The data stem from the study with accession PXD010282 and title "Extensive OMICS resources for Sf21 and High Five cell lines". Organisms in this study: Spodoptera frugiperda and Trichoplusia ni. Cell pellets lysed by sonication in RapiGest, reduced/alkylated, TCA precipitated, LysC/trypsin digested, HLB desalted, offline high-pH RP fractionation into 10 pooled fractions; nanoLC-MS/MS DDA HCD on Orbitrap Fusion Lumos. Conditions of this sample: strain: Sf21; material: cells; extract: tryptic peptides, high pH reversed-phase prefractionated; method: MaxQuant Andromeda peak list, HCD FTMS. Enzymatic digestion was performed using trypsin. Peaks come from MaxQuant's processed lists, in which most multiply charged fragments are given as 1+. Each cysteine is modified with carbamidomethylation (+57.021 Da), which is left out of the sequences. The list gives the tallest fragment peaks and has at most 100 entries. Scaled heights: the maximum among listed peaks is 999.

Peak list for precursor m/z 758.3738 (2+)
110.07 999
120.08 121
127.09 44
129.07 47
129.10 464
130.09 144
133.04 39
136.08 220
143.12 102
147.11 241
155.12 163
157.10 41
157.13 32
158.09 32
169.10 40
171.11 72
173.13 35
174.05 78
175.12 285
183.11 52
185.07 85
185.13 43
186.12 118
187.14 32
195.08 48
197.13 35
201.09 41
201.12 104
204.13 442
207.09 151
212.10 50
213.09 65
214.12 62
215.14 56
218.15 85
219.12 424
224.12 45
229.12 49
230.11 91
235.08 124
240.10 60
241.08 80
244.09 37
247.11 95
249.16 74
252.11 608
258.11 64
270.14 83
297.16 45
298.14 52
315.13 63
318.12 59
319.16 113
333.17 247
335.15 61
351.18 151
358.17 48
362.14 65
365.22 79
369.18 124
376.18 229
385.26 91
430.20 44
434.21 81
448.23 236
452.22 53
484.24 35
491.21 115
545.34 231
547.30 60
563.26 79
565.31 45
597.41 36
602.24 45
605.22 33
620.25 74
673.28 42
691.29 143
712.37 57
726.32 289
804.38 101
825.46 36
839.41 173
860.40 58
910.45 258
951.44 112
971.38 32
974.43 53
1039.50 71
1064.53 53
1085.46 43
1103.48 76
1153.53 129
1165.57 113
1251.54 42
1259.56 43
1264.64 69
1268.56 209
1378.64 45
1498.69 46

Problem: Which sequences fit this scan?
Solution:
* HNVTLFLAEDGN[Deamidated]GK, very strong, 99%

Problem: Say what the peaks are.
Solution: 147.11 -> y1, 204.13 -> y2, 319.16 -> y3, 376.18 -> y4, 491.21 -> y5, 620.25 -> y6, 691.29 -> y7, 804.38 -> y8, 951.44 -> y9, 1064.53 -> y10, 1165.57 -> y11, 1264.64 -> y12, 252.11 -> b2, 351.18 -> b3, 452.22 -> b4, 565.31 -> b5, 825.46 -> b7, 129.10 -> y1-H2O, 130.09 -> y1-NH3, 186.12 -> y2-H2O, 358.17 -> y4-H2O, 602.24 -> y6-H2O, 673.28 -> y7-H2O, 235.08 -> b2-NH3, 333.17 -> b3-H2O, 434.21 -> b4-H2O, 547.30 -> b5-H2O, 224.12 -> a2, 157.13 -> int LA-CO, 173.13 -> int VT-CO, 183.11 -> int VT-H2O, 185.13 -> int LA, 187.14 -> int TL-CO, 197.13 -> int TL-H2O, 201.09 -> int AE, 201.12 -> int VT, 214.12 -> int NV, 215.14 -> int TL, 110.07 -> imm(H), 120.08 -> imm(F)